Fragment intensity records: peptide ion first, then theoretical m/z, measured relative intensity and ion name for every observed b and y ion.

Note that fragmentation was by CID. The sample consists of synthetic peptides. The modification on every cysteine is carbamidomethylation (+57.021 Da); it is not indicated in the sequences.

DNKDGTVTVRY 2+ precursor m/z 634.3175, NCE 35
338.182	8	y2
358.172	6	b3
437.251	6	y3
455.735	4	y8++
473.199	14	b4
519.783	36	y9++
530.221	2	b5
538.298	25	y4
543.781	19	b10++
576.804	100	y10++
637.367	9	y5
730.337	4	b7
738.414	8	y6
795.436	49	y7
910.463	55	y8
930.453	2	b9
1038.558	3	y9

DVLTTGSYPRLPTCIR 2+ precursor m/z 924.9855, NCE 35
506.790	3	y8++
588.321	3	y9++
631.837	2	y10++
646.334	11	y5
660.348	3	y11++
674.336	1	b7
710.872	4	y12++
759.418	7	y6
761.396	4	y13++
817.938	4	y14++
837.930	2	b15++
867.472	100	y15++
915.519	16	y7
1012.572	2	y8
1090.553	5	b10
1175.635	2	y9
1203.637	4	b11
1561.768	1	b14
1674.852	4	b15

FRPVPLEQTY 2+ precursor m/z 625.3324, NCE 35
182.081	2	y1
283.129	17	y2
304.177	14	b2
411.187	5	y3
420.242	3	b7++
484.272	12	b8++
500.298	71	b4
534.795	100	b9++
540.230	3	y4
597.351	3	b5
710.435	12	b6
750.367	61	y6
839.477	21	b7
946.488	21	y8
967.536	34	b8
1068.584	6	b9

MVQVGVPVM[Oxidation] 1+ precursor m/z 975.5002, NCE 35
359.175	4	b3
362.174	83	y3
458.243	5	b4
461.243	4	y4
515.265	9	b5
518.264	8	y5
614.333	100	b6
617.333	8	y6
711.386	4	b7
745.391	11	y7
810.454	22	b8

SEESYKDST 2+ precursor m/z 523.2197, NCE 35
207.098	6	y2
217.082	39	b2
346.124	17	b3
362.661	2	b6++
415.182	11	y7++
420.175	74	b7++
433.157	10	b4
450.219	19	y4
463.691	100	b8++
479.704	4	y8++
596.220	7	b5
613.283	20	y5
700.315	55	y6
724.315	8	b6
829.357	88	y7
839.342	10	b7
926.374	32	b8

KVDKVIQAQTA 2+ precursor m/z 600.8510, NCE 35
191.103	13	y2
228.171	4	b2
319.161	11	y3
343.198	21	b3
390.198	11	y4
441.774	13	b8++
471.293	21	b4
487.269	4	y9++
505.803	45	b9++
518.257	45	y5
536.803	6	y10++
556.327	75	b10++
570.361	51	b5
631.341	30	y6
683.445	100	b6
730.409	6	y7
811.504	94	b7
858.504	25	y8
882.541	64	b8
973.531	34	y9
1010.599	53	b9
1072.600	40	y10